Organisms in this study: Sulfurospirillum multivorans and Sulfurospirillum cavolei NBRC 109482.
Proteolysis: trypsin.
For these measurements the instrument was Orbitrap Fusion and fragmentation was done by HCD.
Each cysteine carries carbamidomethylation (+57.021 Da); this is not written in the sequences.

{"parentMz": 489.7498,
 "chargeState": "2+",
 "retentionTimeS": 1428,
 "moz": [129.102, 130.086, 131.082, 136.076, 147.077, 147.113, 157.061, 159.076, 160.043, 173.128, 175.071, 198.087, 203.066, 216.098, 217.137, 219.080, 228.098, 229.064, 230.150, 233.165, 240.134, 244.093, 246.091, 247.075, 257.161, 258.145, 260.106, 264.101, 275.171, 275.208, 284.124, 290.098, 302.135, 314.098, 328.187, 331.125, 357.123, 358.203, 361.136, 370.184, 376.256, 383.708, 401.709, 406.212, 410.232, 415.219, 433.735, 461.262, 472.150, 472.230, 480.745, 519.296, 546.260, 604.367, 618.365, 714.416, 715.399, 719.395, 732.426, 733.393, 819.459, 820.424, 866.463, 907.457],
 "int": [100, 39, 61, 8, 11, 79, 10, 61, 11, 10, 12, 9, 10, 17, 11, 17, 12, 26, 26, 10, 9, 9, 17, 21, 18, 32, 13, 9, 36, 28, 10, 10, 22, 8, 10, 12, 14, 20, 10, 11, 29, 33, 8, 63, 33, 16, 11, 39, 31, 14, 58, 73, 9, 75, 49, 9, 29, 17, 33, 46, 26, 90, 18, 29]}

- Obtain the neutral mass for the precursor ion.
  The calculation (m/z − 1.00728) × 2 returns 977.485 Da.

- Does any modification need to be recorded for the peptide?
  No, none.

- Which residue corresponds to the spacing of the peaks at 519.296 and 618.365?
  The interval measures 99.069 and matches valine (V), residue mass 99.068.

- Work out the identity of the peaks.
    129.10 y1-H2O
  130.09 y1-NH3
  131.08 a2
  147.08 internal SS-CO
  147.11 y1
  157.06 internal SS-H2O
  159.08 b2
  175.07 internal SS
  203.07 internal SD
  228.10 b3-H2O
  257.16 y2-H2O
  258.15 y2-NH3
  260.11 internal MQ
  275.17 y2
  284.12 internal SDV-H2O
  290.10 internal SSD
  302.14 internal SDV
  328.19 internal DVL
  361.14 b4
  401.71 y7-H2O 2+
  406.21 y3
  415.22 internal SDVL
  480.75 prec-H2O 2+
  519.30 y4
  618.37 y5
  733.39 y6
  820.42 y7
  907.46 y8

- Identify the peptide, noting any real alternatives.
  - ASSDVLMQK [99%]

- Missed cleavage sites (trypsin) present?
  Missed sites: 0.